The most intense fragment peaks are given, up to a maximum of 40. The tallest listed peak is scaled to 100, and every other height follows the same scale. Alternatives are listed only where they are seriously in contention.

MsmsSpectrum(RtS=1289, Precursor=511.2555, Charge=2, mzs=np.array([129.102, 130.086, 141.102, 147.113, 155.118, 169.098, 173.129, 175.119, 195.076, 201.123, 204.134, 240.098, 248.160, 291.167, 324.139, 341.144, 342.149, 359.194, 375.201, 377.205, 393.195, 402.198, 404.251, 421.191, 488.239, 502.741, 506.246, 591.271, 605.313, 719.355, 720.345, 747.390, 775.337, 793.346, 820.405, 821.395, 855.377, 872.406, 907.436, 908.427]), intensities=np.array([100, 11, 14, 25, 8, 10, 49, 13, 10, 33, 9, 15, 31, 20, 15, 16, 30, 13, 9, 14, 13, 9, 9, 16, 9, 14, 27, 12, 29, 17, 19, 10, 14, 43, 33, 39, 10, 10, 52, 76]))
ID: ISTN[Deamidated]VEETK, 95%
Modifications: deamidation on N4
Calculated mass: 1020.4975 Da
Bond coverage: 8 of 8
Organism: Dicentrarchus labrax
Residues the ladder does not order: none
Ions assigned: {"y1-H2O": 129.102, "y8": 908.427, "a2": 173.129, "y7": 821.395, "b2": 201.123, "y2": 248.160, "y5": 605.313, "y4": 506.246, "y1": 147.113, "y6": 720.345, "p-NH3²⁺": 502.741, "y3": 377.205, "y3-H2O": 359.194, "y1-NH3": 130.086, "y4-H2O": 488.239, "y7-H2O²⁺": 402.198}

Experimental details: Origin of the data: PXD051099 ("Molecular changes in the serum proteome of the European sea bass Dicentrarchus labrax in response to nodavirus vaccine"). Sample organism: Dicentrarchus labrax. Conditions of this sample: material: blood serum. Proteins were proteolysed with trypsin. The instrument in this experiment was Orbitrap Exploris 480.